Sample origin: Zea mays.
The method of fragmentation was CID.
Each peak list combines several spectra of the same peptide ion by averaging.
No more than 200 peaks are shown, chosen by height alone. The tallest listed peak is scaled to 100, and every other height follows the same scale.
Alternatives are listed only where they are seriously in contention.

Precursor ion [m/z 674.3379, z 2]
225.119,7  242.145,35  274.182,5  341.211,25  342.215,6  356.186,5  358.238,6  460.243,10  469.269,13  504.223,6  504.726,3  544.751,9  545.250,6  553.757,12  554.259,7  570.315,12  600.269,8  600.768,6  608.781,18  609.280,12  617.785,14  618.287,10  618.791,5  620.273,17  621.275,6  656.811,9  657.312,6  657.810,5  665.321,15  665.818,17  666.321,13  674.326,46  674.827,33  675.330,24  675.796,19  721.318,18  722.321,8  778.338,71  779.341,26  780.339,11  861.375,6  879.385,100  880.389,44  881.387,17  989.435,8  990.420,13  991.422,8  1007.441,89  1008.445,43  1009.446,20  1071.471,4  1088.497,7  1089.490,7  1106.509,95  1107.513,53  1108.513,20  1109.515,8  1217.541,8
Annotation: 274.182 is y2 +VR | 460.243 is y4 +GE | 620.273 is y5 +C(cam) | 721.318 is y6 +T | 778.338 is y7 +G | 879.385 is y8 +T | 1007.441 is y9 +Q | 504.223 is y9++ | 1106.509 is y10 +V | 553.757 is y10++ | 617.785 is y11++ +Q | 242.145 is b2 +IQ | 341.211 is b3 +V | 469.269 is b4 +Q | 570.315 is b5 +T | 861.375 is y8-H2O | 989.435 is y9-H2O | 990.420 is y9-NH3 | 1088.497 is y10-H2O | 1089.490 is y10-NH3 | 544.751 is y10-H2O++ | 1217.541 is y11-NH3 | 608.781 is y11-H2O++ | 225.119 is b2-NH3 | 665.321 is parent-H2O++ | 665.818 is parent-NH3++ | 674.326 is parent++ | 356.186 is int. QVQ | 342.215 is b3 isotope | 504.726 is y9++ isotope | 545.250 is y10-H2O++ isotope | 554.259 is y10++ isotope | 609.280 is y11-H2O++ isotope | 618.287 is y11++ isotope | 618.791 is y11++ 2nd isotope | 621.275 is y5 isotope | 666.321 is parent-NH3++ isotope | 674.827 is parent++ isotope | 675.330 is parent++ 2nd isotope | 722.321 is y6 isotope | 779.341 is y7 isotope | 780.339 is y7 2nd isotope | 880.389 is y8 isotope | 881.387 is y8 2nd isotope | 991.422 is y9-NH3 isotope | 1008.445 is y9 isotope | 1009.446 is y9 2nd isotope | 1107.513 is y10 isotope | 1108.513 is y10 2nd isotope | 1109.515 is y10 3rd isotope
Rank 1: IQVQTGTC(cam)GEVR
Conf.: very high
Formula: C54H94N18O20S
Explained intensity: 95%
Protein match: Peroxidase 1 (PER1, A5H8G4)
Residues: 321-332